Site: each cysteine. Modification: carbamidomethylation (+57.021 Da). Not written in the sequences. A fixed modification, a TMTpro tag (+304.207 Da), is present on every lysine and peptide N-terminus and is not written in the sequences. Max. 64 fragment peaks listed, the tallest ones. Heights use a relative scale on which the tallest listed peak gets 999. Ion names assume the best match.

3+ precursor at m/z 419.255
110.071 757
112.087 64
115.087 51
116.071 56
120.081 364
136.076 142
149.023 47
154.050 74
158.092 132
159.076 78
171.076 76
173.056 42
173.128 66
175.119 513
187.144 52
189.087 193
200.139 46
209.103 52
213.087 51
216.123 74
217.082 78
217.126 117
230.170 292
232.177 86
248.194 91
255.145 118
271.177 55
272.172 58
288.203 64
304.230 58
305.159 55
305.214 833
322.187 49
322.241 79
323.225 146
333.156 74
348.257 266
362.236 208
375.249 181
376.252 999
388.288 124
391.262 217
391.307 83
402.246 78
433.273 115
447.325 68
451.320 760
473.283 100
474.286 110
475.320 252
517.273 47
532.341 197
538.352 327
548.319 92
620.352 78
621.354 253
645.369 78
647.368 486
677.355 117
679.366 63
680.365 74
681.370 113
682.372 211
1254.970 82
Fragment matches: 451.320 [y1], 538.352 [y2], 376.252 [b1], 475.320 [b2], 532.341 [b3], 647.368 [b4], 348.257 [a1], 447.325 [a2], 305.214 [intact tag]
Peptide call: AVGDASK, probability 98%
Modifications: only the fixed ones
Formula: C42[13C]14H96N10[15N]4O17
Calculated monoisotopic mass: 1254.7429 Da
Share of listed intensity explained: 38%
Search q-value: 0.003
Protein: Talin-1 (Tln1, P26039)
Location: 1215-1221
Precursor neutral mass: 1254.743 Da
Order taken from the database: none

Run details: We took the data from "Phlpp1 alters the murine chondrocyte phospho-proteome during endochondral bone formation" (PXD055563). The sample was prepared from Mus musculus. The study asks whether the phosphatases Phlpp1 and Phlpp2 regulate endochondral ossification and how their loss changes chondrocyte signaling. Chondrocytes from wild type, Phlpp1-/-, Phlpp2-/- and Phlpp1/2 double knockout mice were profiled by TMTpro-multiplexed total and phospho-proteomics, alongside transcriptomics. Sample conditions: material: chondrocytes; extract: total protein (unenriched); fraction: 04. Peptides were generated by digestion with trypsin. Spectra from Orbitrap Fusion Lumos.